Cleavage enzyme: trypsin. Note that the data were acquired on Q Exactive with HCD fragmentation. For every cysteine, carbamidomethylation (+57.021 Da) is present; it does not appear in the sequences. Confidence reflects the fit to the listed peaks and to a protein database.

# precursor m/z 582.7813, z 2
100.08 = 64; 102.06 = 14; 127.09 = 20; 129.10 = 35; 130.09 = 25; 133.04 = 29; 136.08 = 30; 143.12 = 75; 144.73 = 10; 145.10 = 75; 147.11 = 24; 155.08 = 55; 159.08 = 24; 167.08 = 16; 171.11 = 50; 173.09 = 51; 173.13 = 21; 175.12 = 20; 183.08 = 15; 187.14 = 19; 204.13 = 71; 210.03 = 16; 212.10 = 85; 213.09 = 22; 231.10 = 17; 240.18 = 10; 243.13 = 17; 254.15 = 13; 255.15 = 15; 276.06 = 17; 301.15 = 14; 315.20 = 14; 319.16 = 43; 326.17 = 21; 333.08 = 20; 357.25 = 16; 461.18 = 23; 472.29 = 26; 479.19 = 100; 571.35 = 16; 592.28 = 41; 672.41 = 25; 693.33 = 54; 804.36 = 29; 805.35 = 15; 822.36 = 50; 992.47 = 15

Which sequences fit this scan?
ATGLETLCDGK
Certainty: high, 99%

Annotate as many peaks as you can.
147.11 y1; 204.13 y2; 319.16 y3; 479.19 y4; 592.28 y5; 693.33 y6; 822.36 y7; 992.47 y9; 173.09 b2; 129.10 y1-H2O; 130.09 y1-NH3; 301.15 y3-H2O; 461.18 y4-H2O; 804.36 y7-H2O; 805.35 y7-NH3; 155.08 b2-H2O; 212.10 b3-H2O; 145.10 a2; 143.12 int(GL-CO); 159.08 int(TG); 171.11 int(GL); 213.09 int(ET-H2O); 231.10 int(ET); 243.13 int(LE); 276.06 int(CD); 333.08 int(CDG); 102.06 immonium E; 133.04 immonium C(cam)

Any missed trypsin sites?
None.